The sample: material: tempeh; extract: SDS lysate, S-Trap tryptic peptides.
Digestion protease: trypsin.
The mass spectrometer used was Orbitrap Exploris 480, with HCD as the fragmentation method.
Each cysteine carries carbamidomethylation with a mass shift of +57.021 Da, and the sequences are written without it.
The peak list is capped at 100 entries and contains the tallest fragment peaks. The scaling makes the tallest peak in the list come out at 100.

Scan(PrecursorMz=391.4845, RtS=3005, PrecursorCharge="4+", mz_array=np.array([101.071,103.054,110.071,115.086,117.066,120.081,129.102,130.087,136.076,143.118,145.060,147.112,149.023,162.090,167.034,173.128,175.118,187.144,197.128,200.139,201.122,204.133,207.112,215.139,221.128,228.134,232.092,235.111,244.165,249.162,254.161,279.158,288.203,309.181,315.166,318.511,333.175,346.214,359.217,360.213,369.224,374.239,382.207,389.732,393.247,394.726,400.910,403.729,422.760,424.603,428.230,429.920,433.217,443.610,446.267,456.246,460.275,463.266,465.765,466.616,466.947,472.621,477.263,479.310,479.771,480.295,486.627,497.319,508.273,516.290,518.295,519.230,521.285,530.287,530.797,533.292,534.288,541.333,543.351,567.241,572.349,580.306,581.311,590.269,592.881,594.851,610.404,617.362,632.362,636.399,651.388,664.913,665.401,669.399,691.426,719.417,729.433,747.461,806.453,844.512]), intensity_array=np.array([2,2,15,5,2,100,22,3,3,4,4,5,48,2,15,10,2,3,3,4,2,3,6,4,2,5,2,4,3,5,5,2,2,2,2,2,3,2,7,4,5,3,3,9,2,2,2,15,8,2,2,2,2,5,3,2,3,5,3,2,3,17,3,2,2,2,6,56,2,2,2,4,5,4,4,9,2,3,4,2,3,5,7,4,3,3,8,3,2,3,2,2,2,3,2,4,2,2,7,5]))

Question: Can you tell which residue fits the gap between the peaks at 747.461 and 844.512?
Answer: Peak-to-peak difference 97.051; matches proline (P), residue mass 97.053.

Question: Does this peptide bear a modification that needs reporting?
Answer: No, nothing to report.

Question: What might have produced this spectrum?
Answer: FSGSVKLPHIPRPK (99%)

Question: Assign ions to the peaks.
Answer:
mz,ion
110.071,immonium H
117.066,int. SG-CO
120.081,immonium F
129.102,y1-H2O
130.087,y1-NH3
145.060,int. SG
147.112,y1
207.112,a2
232.092,int. SGS
235.111,b2
244.165,y2
249.162,y4++
254.161,int. PR
318.511,b9+++
360.213,b7++
374.239,y6++
422.760,y7++
424.603,y11+++
443.610,y12+++
472.621,y13+++
477.263,b9++
479.310,y8++
480.295,y4-NH3
497.319,y4
543.351,y9++
592.881,y10++
610.404,y5
636.399,y11++
664.913,y12++
719.417,b7
747.461,y6
844.512,y7